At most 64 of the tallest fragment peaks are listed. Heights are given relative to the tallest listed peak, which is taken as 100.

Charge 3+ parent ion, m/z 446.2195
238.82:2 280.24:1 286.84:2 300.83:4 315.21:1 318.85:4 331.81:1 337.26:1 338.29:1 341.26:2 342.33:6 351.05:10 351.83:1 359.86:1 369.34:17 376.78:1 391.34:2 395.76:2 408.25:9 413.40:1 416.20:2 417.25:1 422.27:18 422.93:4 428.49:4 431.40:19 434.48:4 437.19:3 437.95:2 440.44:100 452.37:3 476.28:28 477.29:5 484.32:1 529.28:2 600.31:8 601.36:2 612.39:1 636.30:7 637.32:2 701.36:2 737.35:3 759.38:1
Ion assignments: 440.44 = precursor-H2O 3+, 476.28 = y4, 431.40 = b8 2+, 422.27 = b8-H2O 2+, 369.34 = y6 2+, 351.05 = b7 2+, 600.31 = b6, 636.30 = y5, 342.33 = b7-H2O 2+, 477.29 = y4 isotope, 318.85 = y5 2+, 300.83 = b6 2+, 737.35 = y6, 452.37 = y8-H2O 2+, 238.82 = y4 2+, 416.20 = b4, 601.36 = b6 isotope, 637.32 = y5 isotope
Putative peptide: SRGDLATC[Carbamidomethyl]PRGF (0.99)
Calculated monoisotopic mass: 1335.6354 Da | Precursor mass error: +1.0 ppm | Matched intensity: 82% | Bond coverage: 4 of 11 | Source protein: Resistin (RETN, Q9HD89) | Observed mass: 1335.637 Da | Order not fixed by the main ion series: S1-D4, L5-A6, P9-F12

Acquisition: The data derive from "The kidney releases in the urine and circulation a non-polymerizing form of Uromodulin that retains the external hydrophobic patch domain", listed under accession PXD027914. Organism: Homo sapiens. Protease for the digest: chymotrypsin. Fragmentation = CID. The fragment scans are low resolution (about ±0.5 m/z).